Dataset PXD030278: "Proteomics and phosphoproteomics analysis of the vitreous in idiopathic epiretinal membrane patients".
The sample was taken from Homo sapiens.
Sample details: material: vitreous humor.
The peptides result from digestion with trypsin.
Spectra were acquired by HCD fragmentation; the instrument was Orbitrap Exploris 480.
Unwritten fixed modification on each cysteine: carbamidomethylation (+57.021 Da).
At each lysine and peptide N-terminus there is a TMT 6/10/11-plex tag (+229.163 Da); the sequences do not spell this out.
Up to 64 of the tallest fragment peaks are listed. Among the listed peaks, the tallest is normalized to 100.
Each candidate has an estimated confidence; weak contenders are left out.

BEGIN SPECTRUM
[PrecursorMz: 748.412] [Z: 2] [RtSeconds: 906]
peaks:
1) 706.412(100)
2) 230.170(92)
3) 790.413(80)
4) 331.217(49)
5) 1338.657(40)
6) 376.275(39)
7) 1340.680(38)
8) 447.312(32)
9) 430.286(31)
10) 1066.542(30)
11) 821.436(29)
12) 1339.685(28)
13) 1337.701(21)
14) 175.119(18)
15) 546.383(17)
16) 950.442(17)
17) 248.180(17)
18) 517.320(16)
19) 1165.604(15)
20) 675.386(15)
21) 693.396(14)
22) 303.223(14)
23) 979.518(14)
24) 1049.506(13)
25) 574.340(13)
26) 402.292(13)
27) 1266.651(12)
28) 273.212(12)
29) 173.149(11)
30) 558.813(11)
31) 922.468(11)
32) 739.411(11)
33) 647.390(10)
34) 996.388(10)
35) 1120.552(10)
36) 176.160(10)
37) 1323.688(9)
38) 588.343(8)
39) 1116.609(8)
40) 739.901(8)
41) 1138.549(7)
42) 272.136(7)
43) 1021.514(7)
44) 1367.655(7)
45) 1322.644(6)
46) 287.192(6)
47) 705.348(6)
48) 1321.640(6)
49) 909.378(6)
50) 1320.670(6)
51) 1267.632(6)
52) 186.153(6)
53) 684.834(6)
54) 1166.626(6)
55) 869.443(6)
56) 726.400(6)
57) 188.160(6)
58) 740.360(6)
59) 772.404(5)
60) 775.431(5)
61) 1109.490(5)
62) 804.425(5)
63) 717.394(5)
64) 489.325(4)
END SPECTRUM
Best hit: TVSGTDCVAK [confident, 99%]
Monoisotopic mass: 1494.8118 Da | Matched intensity: 63% | Backbone bonds with an ion: 9 of 9 | Protein match: Alpha-2-HS-glycoprotein (AHSG, P02765) | Residues: 202-211 | Species: Homo sapiens | Observed mass: 1494.809 Da
Fragment matches:
376.28 → y1
447.31 → y2
546.38 → y3
706.41 → y4
821.44 → y5
979.52 → y7
1066.54 → y8
1165.60 → y9
331.22 → b1
430.29 → b2
517.32 → b3
574.34 → b4
675.39 → b5
790.41 → b6
950.44 → b7
1049.51 → b8
1120.55 → b9
772.40 → b6-H2O
303.22 → a1
402.29 → a2
489.33 → a3
647.39 → a5
1021.51 → a8
739.41 → p-H2O++
739.90 → p-NH3++
230.17 → intact tag